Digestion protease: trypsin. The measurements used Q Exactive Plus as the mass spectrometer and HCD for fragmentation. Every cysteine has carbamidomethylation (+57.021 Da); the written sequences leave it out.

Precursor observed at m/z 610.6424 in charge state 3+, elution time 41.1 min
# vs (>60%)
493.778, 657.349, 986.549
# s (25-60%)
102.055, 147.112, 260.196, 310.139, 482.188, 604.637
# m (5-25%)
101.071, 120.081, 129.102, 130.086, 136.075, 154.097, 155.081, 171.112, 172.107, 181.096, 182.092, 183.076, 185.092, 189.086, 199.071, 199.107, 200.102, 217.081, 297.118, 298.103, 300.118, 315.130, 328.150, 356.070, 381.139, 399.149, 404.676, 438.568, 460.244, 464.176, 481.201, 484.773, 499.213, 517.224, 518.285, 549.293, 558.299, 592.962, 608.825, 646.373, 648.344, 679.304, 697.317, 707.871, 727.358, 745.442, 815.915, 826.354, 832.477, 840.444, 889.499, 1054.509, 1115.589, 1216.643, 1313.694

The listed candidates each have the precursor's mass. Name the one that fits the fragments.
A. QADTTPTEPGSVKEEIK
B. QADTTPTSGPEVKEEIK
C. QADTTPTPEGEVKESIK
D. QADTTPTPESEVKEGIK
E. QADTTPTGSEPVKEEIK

Candidate A.

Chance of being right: 99%
Interpreted peaks: 147.112 y1, 260.196 y2, 518.285 y4, 646.373 y5, 745.442 y6, 832.477 y7, 889.499 y8, 986.549 y9, 493.778 y9²⁺, 1115.589 y10, 558.299 y10²⁺, 1216.643 y11, 608.825 y11²⁺, 1313.694 y12, 657.349 y12²⁺, 707.871 y13²⁺, 815.915 y15²⁺, 200.102 b2, 315.130 b3, 517.224 b5, 129.102 y1-H2O, 130.086 y1-NH3, 484.773 y9-H2O²⁺, 549.293 y10-H2O²⁺, 648.344 y12-H2O²⁺, 182.092 b2-H2O, 183.076 b2-NH3, 297.118 b3-H2O, 298.103 b3-NH3, 399.149 b4-NH3, 499.213 b5-H2O, 697.317 b7-H2O, 826.354 b8-H2O, 101.071 a1, 172.107 a2, 604.637 p-H2O³⁺, 155.081 int. PG, 171.112 int. TP-CO, 181.096 int. TP-H2O, 189.086 int. DT-CO, 199.071 int. DT-H2O, 199.107 int. TP, 217.081 int. DT, 310.139 int. PTE-H2O, 328.150 int. PTE, 102.055 Imm-E